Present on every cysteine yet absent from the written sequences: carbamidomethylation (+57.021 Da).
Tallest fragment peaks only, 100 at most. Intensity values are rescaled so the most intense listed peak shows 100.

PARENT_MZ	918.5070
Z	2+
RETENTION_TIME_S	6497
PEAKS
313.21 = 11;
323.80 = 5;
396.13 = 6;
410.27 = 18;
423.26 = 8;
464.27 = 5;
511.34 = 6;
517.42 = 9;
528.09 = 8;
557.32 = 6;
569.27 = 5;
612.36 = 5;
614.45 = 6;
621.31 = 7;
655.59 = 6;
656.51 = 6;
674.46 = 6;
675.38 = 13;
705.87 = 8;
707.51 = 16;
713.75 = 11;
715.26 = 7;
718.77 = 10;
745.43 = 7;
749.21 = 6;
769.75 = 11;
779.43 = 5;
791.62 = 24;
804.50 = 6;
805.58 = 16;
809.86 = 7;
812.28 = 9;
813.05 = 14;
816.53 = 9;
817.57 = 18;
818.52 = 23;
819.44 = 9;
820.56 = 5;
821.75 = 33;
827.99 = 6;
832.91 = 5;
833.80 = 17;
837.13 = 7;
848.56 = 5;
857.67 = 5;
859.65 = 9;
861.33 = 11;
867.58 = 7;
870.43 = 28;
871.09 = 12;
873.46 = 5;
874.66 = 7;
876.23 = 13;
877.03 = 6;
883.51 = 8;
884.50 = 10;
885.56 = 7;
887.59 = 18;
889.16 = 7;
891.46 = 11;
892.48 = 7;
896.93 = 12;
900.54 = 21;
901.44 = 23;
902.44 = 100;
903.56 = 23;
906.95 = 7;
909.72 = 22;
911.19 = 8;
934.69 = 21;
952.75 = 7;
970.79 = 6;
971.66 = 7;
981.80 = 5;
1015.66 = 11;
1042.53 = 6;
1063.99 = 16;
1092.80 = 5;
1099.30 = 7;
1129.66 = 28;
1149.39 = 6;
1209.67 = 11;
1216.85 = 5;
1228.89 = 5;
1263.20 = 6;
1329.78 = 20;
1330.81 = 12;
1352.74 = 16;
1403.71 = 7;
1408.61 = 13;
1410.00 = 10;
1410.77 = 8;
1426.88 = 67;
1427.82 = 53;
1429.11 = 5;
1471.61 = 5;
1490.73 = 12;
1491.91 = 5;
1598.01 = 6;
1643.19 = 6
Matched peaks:
805.58  y8
902.44  y9 +P
1015.66  y10 +I
1129.66  y11 +N
1228.89  y12 +V
1329.78  y13 +T
1426.88  y14 +P
410.27  b4
707.51  b7 +PTV
934.69  b9 +NI
1490.73  b15
614.45  y6-NH3
884.50  y9-H2O
804.50  b8-NH3
821.75  y16^2 or b8
909.72  p-H2O^2
903.56  y9 isotope
1330.81  y13 isotope
1427.82  y14 isotope
1491.91  b15 isotope
Possible peptides: {"PPSKPTVNIPSSATIGNR": "firm, 99%"}
Mods: none
Calculated monoisotopic mass: 1834.9901 Da
Error: +5.1 ppm
Matched intensity: 40%
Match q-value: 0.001
Neutral mass: 1834.999 Da

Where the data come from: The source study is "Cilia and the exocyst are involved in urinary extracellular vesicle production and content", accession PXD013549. Organism(s): Canis lupus familiaris. Recorded for this sample: strain: MDCK; material: extracellular vesicles from conditioned medium; medium: MEM with 5% exosome-depleted FBS; extract: ultracentrifugation pellet, tryptic digest. Protein digestion was performed with trypsin. Instrument for these spectra: LTQ Orbitrap Elite. MS2 resolution: low (0.5 m/z tolerance).